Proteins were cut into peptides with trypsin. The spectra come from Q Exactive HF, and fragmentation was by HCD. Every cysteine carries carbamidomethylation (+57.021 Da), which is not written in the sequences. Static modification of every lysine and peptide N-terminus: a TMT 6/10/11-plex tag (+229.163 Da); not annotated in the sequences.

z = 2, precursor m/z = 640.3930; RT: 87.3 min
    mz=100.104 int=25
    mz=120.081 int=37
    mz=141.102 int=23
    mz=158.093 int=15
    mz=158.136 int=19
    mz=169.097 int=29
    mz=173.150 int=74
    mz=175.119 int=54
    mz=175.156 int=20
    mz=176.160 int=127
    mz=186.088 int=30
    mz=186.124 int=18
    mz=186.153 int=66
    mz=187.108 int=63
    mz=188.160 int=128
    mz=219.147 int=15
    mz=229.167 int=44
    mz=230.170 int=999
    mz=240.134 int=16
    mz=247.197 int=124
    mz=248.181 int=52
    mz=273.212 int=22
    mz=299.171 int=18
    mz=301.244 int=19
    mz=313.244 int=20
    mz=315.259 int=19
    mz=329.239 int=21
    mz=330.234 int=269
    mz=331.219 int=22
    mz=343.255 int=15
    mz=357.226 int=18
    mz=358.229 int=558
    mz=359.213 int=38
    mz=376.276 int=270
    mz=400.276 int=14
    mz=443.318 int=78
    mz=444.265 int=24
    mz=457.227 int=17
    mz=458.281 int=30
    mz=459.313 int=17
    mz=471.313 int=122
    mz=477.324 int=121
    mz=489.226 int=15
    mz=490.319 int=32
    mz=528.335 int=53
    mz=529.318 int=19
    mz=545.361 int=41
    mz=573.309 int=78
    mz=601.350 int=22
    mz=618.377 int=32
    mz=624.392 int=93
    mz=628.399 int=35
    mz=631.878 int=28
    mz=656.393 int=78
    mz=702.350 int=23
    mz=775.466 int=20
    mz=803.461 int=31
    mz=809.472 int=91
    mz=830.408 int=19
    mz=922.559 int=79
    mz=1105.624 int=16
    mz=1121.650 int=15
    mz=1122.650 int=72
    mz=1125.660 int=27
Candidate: QIGQFTK, probability 0.99
Elemental formula: C53[13C]8H100N12[15N]2O15; Error: +1.0 ppm; Backbone bonds with an ion: 6 of 6; Observed mass: 1278.771 Da
Peak identities:
| m/z | ion |
|---|---|
| 120.081 | imm. F |
| 158.093 | int GQ-CO |
| 186.088 | int GQ |
| 230.170 | cleaved tag |
| 299.171 | int IGQ |
| 330.234 | a1 |
| 358.229 | b1 |
| 376.276 | y1 |
| 443.318 | a2 |
| 459.313 | y2-H2O |
| 471.313 | b2 |
| 477.324 | y2 |
| 528.335 | b3 |
| 624.392 | y3 |
| 628.399 | a4 |
| 631.878 | p-NH3++ |
| 656.393 | b4 |
| 775.466 | a5 |
| 803.461 | b5 |
| 809.472 | y5 |
| 922.559 | y6 |
Apparently also in the isolation window: EVDEQM[Oxidation]LNVQNK (3+, m/z 641.01): b2 458.281, y2 490.319, b3 573.309, y3 618.377, b4 702.350, b5 830.408